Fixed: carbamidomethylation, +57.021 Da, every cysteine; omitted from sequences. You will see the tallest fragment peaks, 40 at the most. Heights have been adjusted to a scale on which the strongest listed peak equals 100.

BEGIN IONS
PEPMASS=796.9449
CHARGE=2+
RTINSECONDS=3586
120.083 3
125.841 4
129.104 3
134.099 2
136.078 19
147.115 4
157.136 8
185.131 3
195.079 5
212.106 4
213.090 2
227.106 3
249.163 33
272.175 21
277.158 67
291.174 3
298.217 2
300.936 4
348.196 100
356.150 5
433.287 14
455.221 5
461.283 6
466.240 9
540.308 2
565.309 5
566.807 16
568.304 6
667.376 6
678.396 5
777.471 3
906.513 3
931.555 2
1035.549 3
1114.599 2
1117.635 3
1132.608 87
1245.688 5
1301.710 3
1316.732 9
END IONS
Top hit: YLAIPEEVLVTSMK [0.99]
Modifications: none; Calculated monoisotopic mass: 1591.8531 Da; Precursor error: +13.9 ppm; Matched intensity: 88%; Bond coverage: 10 of 13; Source protein: Glycine--tRNA ligase beta subunit (glyS, A0AAW8RCC2); Precursor neutral mass: 1591.875 Da; Residues whose order the peaks leave open: Y1-L2, T11-M13
Annotation: y1+ = 147.115 | y4+ = 466.240 | y5+ = 565.309 | y6+ = 678.396 | y7+ = 777.471 | y8+ = 906.513 | y9+ = 1035.549 | y10+ = 1132.608 | y10++ = 566.807 | y11+ = 1245.688 | y12+ = 1316.732 | b2+ = 277.158 | b3+ = 348.196 | b4+ = 461.283 | y1-H2O+ = 129.104 | y10-H2O+ = 1114.599 | a2+ = 249.163 | a4+ = 433.287 | int LA-CO = 157.136 | int LA = 185.131 | int PE = 227.106 | int LAI = 298.217 | int PEE = 356.150 | int PEEV = 455.221 | int PEEVL = 568.304 | int PEEVLV = 667.376 | imm Y = 136.078

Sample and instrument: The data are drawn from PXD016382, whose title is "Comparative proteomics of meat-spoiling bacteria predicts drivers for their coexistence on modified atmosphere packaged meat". Sample conditions: material: bacterial cells; medium: meat simulation medium; time: exponential growth phase. Enzyme: trypsin. Mass spectrometer Q Exactive HF-X, fragmentation HCD.